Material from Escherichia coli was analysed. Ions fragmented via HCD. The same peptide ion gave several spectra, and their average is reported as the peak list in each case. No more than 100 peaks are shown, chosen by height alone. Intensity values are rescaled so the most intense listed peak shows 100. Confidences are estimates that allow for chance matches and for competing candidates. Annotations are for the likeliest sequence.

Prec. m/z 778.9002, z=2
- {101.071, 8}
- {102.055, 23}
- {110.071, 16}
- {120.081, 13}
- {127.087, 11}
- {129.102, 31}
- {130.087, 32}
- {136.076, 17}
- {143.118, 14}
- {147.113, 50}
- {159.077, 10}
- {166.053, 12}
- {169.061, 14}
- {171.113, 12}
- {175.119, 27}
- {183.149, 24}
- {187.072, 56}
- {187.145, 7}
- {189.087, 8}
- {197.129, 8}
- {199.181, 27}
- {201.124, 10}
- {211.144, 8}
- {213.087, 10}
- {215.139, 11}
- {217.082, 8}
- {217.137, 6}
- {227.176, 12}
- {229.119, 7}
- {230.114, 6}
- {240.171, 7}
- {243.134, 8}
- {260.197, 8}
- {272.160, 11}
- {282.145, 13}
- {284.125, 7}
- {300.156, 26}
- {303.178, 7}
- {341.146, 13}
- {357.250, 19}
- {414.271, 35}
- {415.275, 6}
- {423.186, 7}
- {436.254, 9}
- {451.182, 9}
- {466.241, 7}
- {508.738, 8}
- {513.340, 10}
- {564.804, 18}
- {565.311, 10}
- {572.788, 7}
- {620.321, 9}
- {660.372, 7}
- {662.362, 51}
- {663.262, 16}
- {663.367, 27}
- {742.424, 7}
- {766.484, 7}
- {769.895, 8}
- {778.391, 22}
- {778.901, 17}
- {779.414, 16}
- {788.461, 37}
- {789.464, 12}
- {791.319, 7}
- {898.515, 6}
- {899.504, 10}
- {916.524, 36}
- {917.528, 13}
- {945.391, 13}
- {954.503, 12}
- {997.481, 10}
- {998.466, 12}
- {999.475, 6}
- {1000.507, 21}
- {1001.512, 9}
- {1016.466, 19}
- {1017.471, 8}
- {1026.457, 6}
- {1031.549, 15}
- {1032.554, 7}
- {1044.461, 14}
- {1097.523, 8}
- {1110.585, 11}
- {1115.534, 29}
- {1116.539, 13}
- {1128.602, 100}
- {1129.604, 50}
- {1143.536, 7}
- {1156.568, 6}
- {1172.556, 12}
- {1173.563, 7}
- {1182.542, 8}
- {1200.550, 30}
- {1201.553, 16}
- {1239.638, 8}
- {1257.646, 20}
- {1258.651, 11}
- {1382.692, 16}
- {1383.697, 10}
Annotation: 147.113 is y1 +K, 260.197 is y2 +I, 357.250 is y3 +P, 414.271 is y4 +G, 513.340 is y5 +V, 766.484 is y8 +PGV, 1031.549 is y10 +D(+21.98)Q, 1128.602 is y11 +P, 564.804 is y11++, 1257.646 is y12 +E, 187.072 is b2 +EG, 300.156 is b3 +I, 663.262 is b6 +EPD(+21.98), 791.319 is b7 +Q, 945.391 is b9 +PG, 1044.461 is b10 +V, 1143.536 is b11 +V, 1200.550 is b12 +G, 129.102 is y1-H2O, 130.087 is y1-NH3, 1110.585 is y11-H2O, 1239.638 is y12-H2O, 620.321 is y12-H2O++, 169.061 is b2-H2O, 282.145 is b3-H2O, 1026.457 is b10-H2O, 1182.542 is b12-H2O, 102.055 is a1, 159.077 is a2, 272.160 is a3, 1016.466 is a10, 1115.534 is a11, 1172.556 is a12, 769.895 is precursor-H2O++, 778.901 is precursor++, 143.118 is int(GI-CO), 171.113 is int(GI), 183.149 is int(PI-CO), 211.144 is int(PI), 215.139 is int(IE-CO), 243.134 is int(IE), 101.071 is imm(Q), 415.275 is y4 iso1, 565.311 is y11++ iso1, 779.414 is precursor++ iso1, 1017.471 is a10 iso1, 1032.554 is y10 iso1, 1116.539 is a11 iso1, 1129.604 is y11 iso1, 1173.563 is a12 iso1, 1201.553 is b12 iso1, 1258.651 is y12 iso1
Peptide candidates: {"EGIEPDQPGVVGPIK with a sodium ion in place of a proton (+21.982 Da); the site is not settled": "high"}
Organism: Escherichia coli